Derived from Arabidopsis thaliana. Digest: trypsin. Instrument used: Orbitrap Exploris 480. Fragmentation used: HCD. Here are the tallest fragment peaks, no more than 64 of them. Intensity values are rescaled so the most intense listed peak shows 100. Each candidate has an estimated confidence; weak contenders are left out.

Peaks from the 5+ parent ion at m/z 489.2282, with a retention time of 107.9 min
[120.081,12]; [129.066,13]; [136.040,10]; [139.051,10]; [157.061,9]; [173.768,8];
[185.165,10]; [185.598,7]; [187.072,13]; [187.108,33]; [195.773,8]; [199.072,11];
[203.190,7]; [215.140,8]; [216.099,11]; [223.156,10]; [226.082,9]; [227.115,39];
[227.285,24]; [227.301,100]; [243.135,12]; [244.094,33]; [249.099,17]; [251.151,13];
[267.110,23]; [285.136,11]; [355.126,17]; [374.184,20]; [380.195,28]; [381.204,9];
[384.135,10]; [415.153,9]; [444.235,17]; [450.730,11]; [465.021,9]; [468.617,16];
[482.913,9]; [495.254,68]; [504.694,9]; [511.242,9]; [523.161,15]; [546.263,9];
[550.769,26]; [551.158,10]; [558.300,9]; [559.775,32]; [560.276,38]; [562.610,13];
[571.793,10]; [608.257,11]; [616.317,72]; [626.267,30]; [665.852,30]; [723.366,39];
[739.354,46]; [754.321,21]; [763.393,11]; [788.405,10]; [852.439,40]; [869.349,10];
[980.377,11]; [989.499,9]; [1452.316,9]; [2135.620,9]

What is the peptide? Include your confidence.
- NEDMHIEGADVIEHIIDHFHA (confidence 99%)

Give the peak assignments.
- immonium F, 120.08
- internal GA, 129.07
- internal EG, 187.07
- internal IE-CO, 215.14
- a_2, 216.10
- internal HI-CO, 223.16
- b_2-H2O, 226.08
- y_2, 227.12
- internal IE, 243.14
- b_2, 244.09
- internal EH-H2O, 249.10
- internal HI, 251.15
- internal EH, 267.11
- internal HF, 285.14
- y_3, 374.18
- internal HIE, 380.20
- internal DMH, 384.14
- y_11+++, 444.24
- y_8++, 495.25
- y_4, 511.24
- y_9-H2O++, 550.77
- y_9++, 559.78
- y_9++ isotope, 560.28
- y_5-H2O, 608.26
- y_10++, 616.32
- y_5, 626.27
- y_11++, 665.85
- y_12++, 723.37
- y_6, 739.35
- y_7, 852.44
- b_7, 869.35
- b_9-NH3, 980.38
- y_8, 989.50

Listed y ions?
y2, y3, y4, y5, y6, y7, y8, y9, y10, y11 and y12.

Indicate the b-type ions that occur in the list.
b2 and b7.

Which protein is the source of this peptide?
DUF676 domain-containing protein (Q9LU56), residues 340 to 360 (shared; other genes: 3).